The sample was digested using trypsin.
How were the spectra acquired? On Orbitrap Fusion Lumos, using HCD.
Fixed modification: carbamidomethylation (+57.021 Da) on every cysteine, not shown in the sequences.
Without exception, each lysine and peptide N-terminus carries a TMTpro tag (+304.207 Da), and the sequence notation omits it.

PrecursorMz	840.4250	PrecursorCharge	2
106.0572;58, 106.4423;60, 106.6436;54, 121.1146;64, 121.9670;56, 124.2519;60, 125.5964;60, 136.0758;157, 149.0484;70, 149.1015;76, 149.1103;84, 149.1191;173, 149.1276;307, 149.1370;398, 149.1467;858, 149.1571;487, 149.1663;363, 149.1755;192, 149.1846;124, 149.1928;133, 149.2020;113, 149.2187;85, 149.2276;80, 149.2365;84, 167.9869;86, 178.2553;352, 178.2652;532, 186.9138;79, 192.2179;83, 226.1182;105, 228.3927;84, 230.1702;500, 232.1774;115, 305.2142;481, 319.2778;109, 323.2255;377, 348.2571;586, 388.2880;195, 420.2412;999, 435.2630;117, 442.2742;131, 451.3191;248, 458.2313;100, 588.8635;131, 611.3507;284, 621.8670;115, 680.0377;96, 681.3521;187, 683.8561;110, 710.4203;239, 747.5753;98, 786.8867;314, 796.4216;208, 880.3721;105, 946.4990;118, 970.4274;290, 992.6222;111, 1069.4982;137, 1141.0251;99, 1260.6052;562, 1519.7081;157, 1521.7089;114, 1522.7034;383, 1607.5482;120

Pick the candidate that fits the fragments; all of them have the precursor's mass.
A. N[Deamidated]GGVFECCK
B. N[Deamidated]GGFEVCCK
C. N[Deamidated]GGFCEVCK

It is C, N[Deamidated]GGFCEVCK. b and y ions matched: 5 for A, 6 for B and 8 for C.

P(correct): 99%
Assignments:
  305.2142 whole tag
  420.2412 b1
  451.3191 y1
  611.3507 y2
  681.3521 b4
  710.4203 y3
  970.4274 b6
  1069.4982 b7
  1260.6052 y8